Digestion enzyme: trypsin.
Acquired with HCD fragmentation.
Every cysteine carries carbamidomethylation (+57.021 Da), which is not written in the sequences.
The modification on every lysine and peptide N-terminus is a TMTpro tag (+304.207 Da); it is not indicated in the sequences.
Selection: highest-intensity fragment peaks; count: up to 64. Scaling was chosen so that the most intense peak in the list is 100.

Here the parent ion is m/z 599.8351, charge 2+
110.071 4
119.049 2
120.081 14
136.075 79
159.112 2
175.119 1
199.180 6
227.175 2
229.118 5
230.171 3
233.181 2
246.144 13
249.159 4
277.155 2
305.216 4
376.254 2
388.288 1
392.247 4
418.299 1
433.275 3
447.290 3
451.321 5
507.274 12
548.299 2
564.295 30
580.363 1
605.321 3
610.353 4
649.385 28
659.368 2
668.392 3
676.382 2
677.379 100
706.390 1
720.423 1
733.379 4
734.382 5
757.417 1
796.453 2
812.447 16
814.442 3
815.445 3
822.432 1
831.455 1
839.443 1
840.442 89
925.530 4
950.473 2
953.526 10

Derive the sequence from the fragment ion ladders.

The neutral mass is 1197.656 Da for the 2+ precursor at m/z 599.8351.

b series from the N-terminal end, starting value H+ (1.007):
b1 392.247: +391.240 = S with the terminal +304.21
b2 507.274: +115.027 = D
b3 564.295: +57.021 = G
b4 677.379: +113.084 = L/I
b5 840.442: +163.063 = Y
b6 953.526: +113.084 = L/I
Taking water and the last b ion from MH+ leaves 227.13 = possibly A + R, or L/I + N, or Q + V (order not shown)

What the steps support is SDGLYL[gap 227.13]; they leave the rest open. L = Leu or Ile.

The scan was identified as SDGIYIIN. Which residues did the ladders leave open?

IN weighs 227.127, for the gap of 227.13.
Peptide mass: 1197.657 Da (calculated).

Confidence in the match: 0.99
Fragment annotation:
- 136.075: Imm-Y
- 199.180: int. II-CO
- 227.175: int. II
- 229.118: y2-NH3
- 246.144: y2
- 249.159: int. IY-CO
- 277.155: int. IY
- 305.216: cleaved tag
- 392.247: b1
- 507.274: b2
- 564.295: b3
- 649.385: a4
- 659.368: b4-H2O
- 677.379: b4
- 812.447: a5
- 822.432: b5-H2O
- 840.442: b5
- 925.530: a6
- 953.526: b6